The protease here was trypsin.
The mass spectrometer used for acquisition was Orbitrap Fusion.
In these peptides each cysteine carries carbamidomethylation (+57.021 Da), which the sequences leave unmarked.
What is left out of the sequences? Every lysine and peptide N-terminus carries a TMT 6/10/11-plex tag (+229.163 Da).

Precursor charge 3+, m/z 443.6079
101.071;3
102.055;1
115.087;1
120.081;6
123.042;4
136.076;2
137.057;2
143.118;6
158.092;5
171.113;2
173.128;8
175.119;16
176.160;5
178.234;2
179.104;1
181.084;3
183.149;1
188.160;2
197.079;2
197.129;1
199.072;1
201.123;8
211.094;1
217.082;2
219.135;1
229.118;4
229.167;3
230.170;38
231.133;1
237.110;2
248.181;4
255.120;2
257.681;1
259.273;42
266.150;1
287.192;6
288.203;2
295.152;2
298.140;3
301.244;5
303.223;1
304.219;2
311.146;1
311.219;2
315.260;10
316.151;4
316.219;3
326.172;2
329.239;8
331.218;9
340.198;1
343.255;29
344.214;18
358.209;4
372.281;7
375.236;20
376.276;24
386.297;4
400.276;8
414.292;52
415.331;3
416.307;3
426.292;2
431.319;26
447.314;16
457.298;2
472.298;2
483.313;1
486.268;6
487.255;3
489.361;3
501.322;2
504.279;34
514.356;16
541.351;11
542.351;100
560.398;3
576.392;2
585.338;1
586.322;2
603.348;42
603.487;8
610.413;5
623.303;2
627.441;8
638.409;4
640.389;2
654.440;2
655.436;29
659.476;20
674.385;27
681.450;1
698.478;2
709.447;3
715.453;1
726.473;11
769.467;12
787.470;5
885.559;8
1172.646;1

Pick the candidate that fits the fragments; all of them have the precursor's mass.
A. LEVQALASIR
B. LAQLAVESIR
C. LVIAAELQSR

Candidate B: LAQLAVESIR.

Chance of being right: 99%
Fragment assignments: 101.07 immonium Q; 102.06 immonium E; 143.12 internal AV-28; 158.09 y1-17; 171.11 internal AV; 173.13 internal SI-28; 175.12 y1; 199.07 internal ES-18; 201.12 internal SI; 217.08 internal ES; 229.12 internal VE; 230.17 tag ion; 288.20 y2; 298.14 internal VES-18; 315.26 a1; 316.15 internal VES; 343.26 b1; 358.21 y3-17; 375.24 y3; 386.30 a2; 414.29 b2; 486.27 y4-18; 487.26 y4-17; 504.28 y4; 514.36 a3; 542.35 b3; 585.34 y5-18; 586.32 y5-17; 603.35 y5; 627.44 a4; 638.41 b4-17; 655.44 b4; 674.39 y6; 698.48 a5; 709.45 b5-17; 726.47 b5; 787.47 y7